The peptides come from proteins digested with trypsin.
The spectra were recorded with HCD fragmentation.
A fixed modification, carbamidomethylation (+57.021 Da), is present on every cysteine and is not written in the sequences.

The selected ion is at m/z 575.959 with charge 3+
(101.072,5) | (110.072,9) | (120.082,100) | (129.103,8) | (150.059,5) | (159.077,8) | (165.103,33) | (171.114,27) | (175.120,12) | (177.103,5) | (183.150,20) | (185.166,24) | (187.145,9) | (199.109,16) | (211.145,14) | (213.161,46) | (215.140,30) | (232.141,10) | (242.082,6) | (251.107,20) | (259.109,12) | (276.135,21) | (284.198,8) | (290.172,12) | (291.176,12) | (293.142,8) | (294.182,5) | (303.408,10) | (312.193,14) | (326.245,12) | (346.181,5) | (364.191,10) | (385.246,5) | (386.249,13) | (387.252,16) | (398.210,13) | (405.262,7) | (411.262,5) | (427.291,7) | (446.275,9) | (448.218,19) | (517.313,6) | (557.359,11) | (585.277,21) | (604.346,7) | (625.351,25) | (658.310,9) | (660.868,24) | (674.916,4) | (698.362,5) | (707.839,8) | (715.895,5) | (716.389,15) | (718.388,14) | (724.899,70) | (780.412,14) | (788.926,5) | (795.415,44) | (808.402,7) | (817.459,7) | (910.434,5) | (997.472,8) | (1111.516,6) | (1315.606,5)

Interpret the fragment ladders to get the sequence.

Precursor neutral mass is 1724.855 Da (m/z 575.959, charge state 3+).

y ladder as read from the C-terminus, with water plus a proton (19.018) as the base:
y1 175.120: +156.102 = R
y2 232.141: +57.021 = G
y4 448.218: +216.077 = a mass that would fit D + T, or E + S
y5 585.277: +137.059 = H
y6 698.362: +113.085 = L/I
y7 795.415: +97.053 = P
y8 910.434: +115.019 = D
y9 997.472: +87.038 = S
y10 1111.516: +114.044 = N
y12 1315.606: +204.090 = a mass that would fit F + G
The last y ion falls 410.26 short of MH+, which corresponds to a stretch that the mass alone does not identify

b-ion ladder, read starting at the N-terminus, from a single proton (1.007):
b2 199.109: +198.102 = a mass that would fit P + T
b3 312.193: +113.084 = L/I
b4 411.262: +99.069 = V

These steps get as far as [198.102]LV[204.090]NSDPLH[216.077]GR, leaving the gaps open. Any L could be I.

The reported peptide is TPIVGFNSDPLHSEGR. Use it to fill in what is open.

198.102: TP, 198.100 by calculation
204.090: GF, 204.090 by calculation
216.077: SE, 216.075 by calculation
Total: 1724.848 Da calculated, 1724.855 Da from the precursor.

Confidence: 0.99
Assigned peaks:
  175.120 y(1)
  232.141 y(2)
  448.218 y(4)
  585.277 y(5)
  293.142 y(5) 2+
  698.362 y(6)
  795.415 y(7)
  398.210 y(7) 2+
  910.434 y(8)
  997.472 y(9)
  1111.516 y(10)
  1315.606 y(12)
  658.310 y(12) 2+
  707.839 y(13) 2+
  199.109 b(2)
  312.193 b(3)
  411.262 b(4)
  294.182 b(3)-H2O
  171.114 a(2)
  284.198 a(3)
  110.072 immonium H
  120.082 immonium F